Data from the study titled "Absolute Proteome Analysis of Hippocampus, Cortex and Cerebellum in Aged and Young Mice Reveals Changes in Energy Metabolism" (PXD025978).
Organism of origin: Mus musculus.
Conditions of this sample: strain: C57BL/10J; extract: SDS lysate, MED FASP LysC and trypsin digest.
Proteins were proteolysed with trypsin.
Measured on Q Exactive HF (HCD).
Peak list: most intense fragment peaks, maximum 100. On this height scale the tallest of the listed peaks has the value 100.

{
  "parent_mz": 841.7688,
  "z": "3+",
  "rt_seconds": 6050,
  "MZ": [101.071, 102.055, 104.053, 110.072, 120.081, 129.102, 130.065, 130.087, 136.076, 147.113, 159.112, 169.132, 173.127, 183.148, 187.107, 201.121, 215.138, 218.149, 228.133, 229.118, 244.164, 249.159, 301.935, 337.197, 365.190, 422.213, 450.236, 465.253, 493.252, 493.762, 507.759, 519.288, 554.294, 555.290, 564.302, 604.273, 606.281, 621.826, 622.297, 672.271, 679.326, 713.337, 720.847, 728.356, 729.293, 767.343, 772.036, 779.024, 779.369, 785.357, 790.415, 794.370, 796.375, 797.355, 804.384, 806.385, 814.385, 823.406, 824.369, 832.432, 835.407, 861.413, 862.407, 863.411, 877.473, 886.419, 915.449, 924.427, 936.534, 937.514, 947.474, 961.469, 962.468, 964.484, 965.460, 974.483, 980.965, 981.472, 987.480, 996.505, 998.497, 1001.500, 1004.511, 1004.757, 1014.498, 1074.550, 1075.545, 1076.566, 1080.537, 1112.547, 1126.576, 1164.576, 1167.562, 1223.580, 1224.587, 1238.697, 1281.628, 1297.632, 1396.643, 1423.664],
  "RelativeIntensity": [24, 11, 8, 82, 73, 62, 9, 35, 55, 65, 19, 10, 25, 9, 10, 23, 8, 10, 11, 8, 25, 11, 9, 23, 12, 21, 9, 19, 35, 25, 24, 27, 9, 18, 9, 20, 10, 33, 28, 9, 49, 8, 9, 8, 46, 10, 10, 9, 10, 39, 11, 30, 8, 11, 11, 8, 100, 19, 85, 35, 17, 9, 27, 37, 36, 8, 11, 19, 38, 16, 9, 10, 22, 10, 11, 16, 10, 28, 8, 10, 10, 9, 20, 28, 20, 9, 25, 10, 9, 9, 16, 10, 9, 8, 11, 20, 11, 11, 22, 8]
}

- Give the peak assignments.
  y1 147.113
y2 218.149
y4 450.236
y8 936.534
y11 1281.628
y12 1396.643
b3²⁺ 201.121
b6 790.415
b7 877.473
b8 1014.498
b8²⁺ 507.759
b9²⁺ 564.302
b10²⁺ 621.826
b11²⁺ 679.326
b13²⁺ 794.370
b15²⁺ 924.427
b16²⁺ 980.965
y1-H2O 129.102
y1-NH3 130.087
b8-H2O 996.505
b9-H2O²⁺ 555.290
b10-H2O 1224.587
b12-H2O²⁺ 720.847
b13-H2O²⁺ 785.357
imm E 102.055
imm M 104.053
imm H 110.072
imm F 120.081
imm Y 136.076

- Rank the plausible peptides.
  MLRFLESHLDDTEPYLLTMAK, probability 90%

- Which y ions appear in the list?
  y1, y2, y4, y8, y11 and y12.

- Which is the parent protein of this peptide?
  Telomeric repeat-binding factor 2 (Terf2, O35144), residues 266 to 286.

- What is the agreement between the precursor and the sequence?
  The expected m/z is 841.7589, making the error +11.7 ppm.